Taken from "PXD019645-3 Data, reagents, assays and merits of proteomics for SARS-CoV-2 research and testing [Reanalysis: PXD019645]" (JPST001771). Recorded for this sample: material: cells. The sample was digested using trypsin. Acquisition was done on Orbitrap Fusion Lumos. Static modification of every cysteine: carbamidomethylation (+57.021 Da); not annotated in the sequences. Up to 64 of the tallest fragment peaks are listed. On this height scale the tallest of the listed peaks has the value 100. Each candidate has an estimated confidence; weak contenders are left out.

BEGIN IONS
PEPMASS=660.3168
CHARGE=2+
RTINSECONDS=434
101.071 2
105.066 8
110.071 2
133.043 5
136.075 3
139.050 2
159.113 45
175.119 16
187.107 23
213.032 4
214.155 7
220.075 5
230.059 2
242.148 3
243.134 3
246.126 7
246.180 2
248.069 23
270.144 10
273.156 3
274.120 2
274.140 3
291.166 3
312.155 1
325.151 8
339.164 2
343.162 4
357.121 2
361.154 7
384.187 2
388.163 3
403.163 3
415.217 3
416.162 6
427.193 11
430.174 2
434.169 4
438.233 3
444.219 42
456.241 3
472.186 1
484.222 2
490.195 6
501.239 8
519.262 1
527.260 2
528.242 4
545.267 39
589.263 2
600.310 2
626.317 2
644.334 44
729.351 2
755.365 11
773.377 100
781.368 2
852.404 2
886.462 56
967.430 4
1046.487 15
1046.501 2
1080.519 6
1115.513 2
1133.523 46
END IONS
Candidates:
- SVSCIEVTPGDR, almost certain
Modified residues: only the fixed ones
Elemental formula: C53H90N16O21S
Calculated mass: 1318.6187 Da
Peak annotations: 175.12 [y1]; 444.22 [y4]; 545.27 [y5]; 644.33 [y6]; 773.38 [y7]; 886.46 [y8]; 1046.49 [y9]; 1133.52 [y10]; 187.11 [b2]; 274.14 [b3]; 434.17 [b4]; 427.19 [y4-NH3]; 527.26 [y5-H2O]; 528.24 [y5-NH3]; 755.37 [y7-H2O]; 1115.51 [y10-H2O]; 416.16 [b4-H2O]; 159.11 [a2]; 220.08 [int SC-CO]; 230.06 [int SC-H2O]; 243.13 [int IE]; 246.13 [int CI-CO]; 248.07 [int SC]; 274.12 [int CI]; 361.15 [int SCI]; 403.16 [int CIE]; 490.20 [int SCIE]; 133.04 [Imm-C(cam)]